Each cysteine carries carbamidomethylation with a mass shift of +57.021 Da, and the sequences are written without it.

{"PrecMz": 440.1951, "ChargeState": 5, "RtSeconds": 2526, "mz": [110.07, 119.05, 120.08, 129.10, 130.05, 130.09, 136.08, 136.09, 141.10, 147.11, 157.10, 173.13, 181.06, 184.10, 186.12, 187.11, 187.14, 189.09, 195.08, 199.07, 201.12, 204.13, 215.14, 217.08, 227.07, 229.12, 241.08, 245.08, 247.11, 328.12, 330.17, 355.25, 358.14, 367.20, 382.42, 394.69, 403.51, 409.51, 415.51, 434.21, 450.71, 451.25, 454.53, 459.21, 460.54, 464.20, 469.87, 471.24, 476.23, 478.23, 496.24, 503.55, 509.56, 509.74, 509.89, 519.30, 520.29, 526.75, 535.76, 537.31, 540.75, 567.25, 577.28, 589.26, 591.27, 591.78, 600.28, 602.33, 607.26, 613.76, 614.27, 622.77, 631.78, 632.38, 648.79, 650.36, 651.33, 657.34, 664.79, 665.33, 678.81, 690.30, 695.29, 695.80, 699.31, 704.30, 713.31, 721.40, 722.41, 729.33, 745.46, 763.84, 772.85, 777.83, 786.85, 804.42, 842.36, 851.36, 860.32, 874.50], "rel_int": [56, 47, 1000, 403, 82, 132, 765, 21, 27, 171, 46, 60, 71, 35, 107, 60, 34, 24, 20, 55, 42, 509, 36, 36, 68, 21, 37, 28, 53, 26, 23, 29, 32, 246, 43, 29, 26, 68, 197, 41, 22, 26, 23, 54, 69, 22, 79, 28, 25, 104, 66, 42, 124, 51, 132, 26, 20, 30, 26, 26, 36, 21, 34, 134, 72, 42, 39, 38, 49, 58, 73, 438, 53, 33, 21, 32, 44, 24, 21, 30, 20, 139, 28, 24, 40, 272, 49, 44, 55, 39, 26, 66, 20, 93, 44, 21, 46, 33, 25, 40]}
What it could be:
1. EDTEEHHLRDYFEEYGK [0.99]
Modifications: none | Elemental formula: C96H133N25O35 | Matched intensity: 60% | Backbone bonds with an ion: 8 of 16 | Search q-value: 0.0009 | Observed mass: 2195.939 Da | Order taken from the database: E1-D2, T3-D10
Peak labels: 110.07 = immonium H, 120.08 = immonium F, 129.10 = y1-H2O, 130.09 = y1-NH3, 136.08 = immonium Y, 147.11 = y1, 184.10 = y3²⁺, 186.12 = y2-H2O, 187.11 = y2-NH3, 204.13 = y2, 217.08 = a2, 227.07 = b2-H2O, 245.08 = b2, 328.12 = b3-H2O, 367.20 = y3, 459.21 = y7-H2O²⁺, 478.23 = y4-H2O, 496.24 = y4, 622.77 = b10-H2O²⁺, 631.78 = b10²⁺, 704.30 = b11-H2O²⁺, 713.31 = b11²⁺, 777.83 = b12-H2O²⁺, 786.85 = b12²⁺, 842.36 = b13-H2O²⁺, 851.36 = b13²⁺, 860.32 = b7-H2O

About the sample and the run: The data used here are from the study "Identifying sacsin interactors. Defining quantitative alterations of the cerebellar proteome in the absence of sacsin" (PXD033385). Species listed for the study: Homo sapiens and Mus musculus. Sample conditions: strain: C57BL/6; material: cerebellum; genotype: wild type; extract: whole tissue lysate (8 M urea); method: Orbitrap Exploris 480. Proteolysis was carried out with trypsin. Fragmentation: HCD.